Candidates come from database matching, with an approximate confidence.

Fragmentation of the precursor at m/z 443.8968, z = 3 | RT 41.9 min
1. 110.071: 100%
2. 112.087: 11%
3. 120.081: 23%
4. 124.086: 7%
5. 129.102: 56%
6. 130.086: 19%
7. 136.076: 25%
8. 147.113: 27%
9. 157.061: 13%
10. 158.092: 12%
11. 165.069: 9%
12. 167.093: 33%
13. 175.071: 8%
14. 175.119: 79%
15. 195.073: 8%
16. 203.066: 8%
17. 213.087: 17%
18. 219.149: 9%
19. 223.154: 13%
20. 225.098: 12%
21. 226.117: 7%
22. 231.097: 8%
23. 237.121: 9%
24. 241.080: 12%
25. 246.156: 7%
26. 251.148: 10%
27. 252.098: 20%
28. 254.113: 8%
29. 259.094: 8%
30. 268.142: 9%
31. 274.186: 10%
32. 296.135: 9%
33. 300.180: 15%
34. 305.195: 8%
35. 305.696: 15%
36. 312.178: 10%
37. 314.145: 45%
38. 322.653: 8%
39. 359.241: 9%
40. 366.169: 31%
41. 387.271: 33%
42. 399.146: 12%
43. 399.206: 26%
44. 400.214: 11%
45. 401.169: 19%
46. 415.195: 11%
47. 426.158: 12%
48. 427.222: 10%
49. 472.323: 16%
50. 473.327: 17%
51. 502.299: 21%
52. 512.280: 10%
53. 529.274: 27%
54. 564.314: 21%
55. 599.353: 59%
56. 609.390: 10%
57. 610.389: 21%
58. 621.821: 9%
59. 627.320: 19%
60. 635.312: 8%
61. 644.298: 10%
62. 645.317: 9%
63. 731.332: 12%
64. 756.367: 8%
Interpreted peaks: 112.087 (imm R-17), 158.092 (y1-17), 175.071 (a2), 175.119 (y1), 203.066 (b2), 274.186 (y2), 300.180 (y5^2), 366.169 (b6^2), 387.271 (y3), 502.299 (y4), 529.274 (internal DKRE), 564.314 (y9^2), 599.353 (y5), 621.821 (y10^2), 731.332 (b6)
What it could be:
- SDKREDPDLVR	near certain, 99%
Modifications: none | Elemental formula: C54H92N18O21 | Precursor mass error: +0.1 ppm | Protein: Isoform 2 of Sister chromatid cohesion protein PDS5 homolog B (Pds5b, Q4VA53-2) | Residues: 669-679 | Measured neutral mass: 1328.669 Da | Stretches of unproven order: K3-D6

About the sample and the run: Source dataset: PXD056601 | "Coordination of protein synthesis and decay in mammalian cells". Species of origin: Mus musculus. Digestion enzyme: trypsin. Which instrument and fragmentation? Orbitrap Exploris 480 and HCD.